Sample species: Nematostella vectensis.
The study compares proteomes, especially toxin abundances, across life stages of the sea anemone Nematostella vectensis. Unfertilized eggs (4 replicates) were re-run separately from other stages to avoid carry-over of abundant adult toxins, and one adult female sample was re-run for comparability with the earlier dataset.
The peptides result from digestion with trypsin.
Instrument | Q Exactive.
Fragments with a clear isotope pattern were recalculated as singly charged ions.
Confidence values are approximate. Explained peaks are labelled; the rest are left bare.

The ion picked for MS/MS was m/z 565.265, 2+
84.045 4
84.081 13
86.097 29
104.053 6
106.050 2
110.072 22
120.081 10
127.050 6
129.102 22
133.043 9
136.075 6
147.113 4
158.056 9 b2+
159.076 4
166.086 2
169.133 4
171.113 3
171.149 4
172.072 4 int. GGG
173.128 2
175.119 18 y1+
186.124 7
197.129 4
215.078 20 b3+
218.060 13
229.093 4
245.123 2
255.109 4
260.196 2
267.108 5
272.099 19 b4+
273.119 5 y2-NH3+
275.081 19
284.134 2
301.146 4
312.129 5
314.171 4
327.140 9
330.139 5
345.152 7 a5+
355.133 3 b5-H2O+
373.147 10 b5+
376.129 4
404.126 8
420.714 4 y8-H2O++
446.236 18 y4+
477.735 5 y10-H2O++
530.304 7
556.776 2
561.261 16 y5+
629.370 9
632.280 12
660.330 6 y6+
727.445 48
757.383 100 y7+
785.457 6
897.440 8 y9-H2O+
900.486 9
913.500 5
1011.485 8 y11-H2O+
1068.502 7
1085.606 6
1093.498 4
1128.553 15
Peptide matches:
  [+43.0058]-GGGGTPVDGVDR 90%
Mods: carbamylation on the N-terminus
Elemental formula: C44H72N16O19
Explained intensity: 40%
Protein: Phospholipase A2-like central domain-containing protein (NEMVEDRAFT_v1g39271, A7RYD7)
Residues: 27-38
Neutral mass: 1128.515 Da